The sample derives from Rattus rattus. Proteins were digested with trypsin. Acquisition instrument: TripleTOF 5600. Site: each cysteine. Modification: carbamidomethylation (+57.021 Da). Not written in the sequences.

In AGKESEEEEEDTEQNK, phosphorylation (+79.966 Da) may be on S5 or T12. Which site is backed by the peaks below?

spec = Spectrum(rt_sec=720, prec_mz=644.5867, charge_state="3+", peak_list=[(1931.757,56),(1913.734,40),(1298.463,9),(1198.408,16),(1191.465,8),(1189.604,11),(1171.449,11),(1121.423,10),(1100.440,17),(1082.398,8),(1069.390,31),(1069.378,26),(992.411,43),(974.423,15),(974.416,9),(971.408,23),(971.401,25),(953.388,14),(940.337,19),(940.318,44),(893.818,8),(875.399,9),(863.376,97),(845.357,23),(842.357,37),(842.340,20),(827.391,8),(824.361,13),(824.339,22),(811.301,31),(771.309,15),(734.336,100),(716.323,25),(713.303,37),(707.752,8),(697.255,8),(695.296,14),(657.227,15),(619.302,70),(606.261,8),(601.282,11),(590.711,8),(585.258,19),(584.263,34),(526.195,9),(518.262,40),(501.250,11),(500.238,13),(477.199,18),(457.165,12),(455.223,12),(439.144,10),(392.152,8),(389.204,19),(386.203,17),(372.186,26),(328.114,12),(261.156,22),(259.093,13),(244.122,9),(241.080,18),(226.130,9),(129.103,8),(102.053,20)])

The assignment to S5 agrees with y5 at 619.302, y6 at 734.336 and y7 at 863.376, while the assignment to T12 does not. The modification sits at S5, so the peptide is AGKES[Phospho]EEEEEDTEQNK.

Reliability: 0.99
Annotated peaks: y2 at 261.156; y4 at 518.262; y5 at 619.302; y6 at 734.336; y7 at 863.376; y8 at 992.411; b4 at 386.203; b7 at 811.301; b8 at 940.337; b9 at 1069.378; b10 at 1198.408; b11^2 at 657.227; b12^2 at 707.752; y1-H2O at 129.103; y3-NH3 at 372.186; y4-H2O at 500.238; y6-H2O at 716.323; y7-H2O at 845.357; y8-H2O at 974.416; y14-NH3^2 at 893.818; b5-H3PO4 at 455.223; b6-H3PO4 at 584.263; b7-H3PO4 at 713.303; b8-H3PO4 at 842.357; b9-H3PO4 at 971.401; b10-H3PO4 at 1100.440; b10-H2O^2 at 590.711; precursor at 1931.757; internal EE at 259.093